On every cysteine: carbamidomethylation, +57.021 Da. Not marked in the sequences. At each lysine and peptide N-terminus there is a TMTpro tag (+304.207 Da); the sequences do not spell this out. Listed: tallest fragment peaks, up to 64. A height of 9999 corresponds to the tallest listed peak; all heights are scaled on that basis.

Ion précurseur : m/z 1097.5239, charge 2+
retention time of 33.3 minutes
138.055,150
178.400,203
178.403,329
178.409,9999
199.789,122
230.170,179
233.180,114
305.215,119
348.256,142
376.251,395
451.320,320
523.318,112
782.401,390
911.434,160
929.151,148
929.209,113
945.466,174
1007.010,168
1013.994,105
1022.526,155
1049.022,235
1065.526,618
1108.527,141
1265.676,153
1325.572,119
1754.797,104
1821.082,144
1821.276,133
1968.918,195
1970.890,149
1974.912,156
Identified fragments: 451.320 is y1 +K, 376.251 is b1 +A, 523.318 is b2 +F, 782.401 is b5 +GSD, 945.466 is b6 +Y, 1108.527 is b7 +Y, 1325.572 is b9 +GC, 1022.526 is y7-64, 1754.797 is y13-64, 348.256 is a1, 1065.526 is prec-64^2+, 305.215 is tag ion
Peptide: AFGSDYYGCM(+15.99)GVDK 90%
Calculated monoisotopic mass: 2193.0368 Da
Error: -1.6 ppm
Intensity explained: 18%
Backbone bonds with an ion: 7 of 13
Order taken from the database: G3-D5, G8-C9, M10-D13

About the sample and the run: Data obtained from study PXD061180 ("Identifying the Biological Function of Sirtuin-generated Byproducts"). Source organism: Homo sapiens. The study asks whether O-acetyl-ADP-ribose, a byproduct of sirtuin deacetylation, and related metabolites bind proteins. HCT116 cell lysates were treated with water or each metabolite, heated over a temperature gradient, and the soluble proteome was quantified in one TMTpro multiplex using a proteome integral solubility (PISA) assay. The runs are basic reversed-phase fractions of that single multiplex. Recorded for this sample: strain: HCT116; material: cell lysate; extract: soluble fraction after 48-58 °C heat gradient; multiplexed treatments: water control, O-acetyl-ADP-ribose, ADP-ribose, nicotinamide, NAD, AMP (1 mM each). The proteins had been digested by trypsin. Spectra from Orbitrap Fusion Lumos, fragmentation method HCD.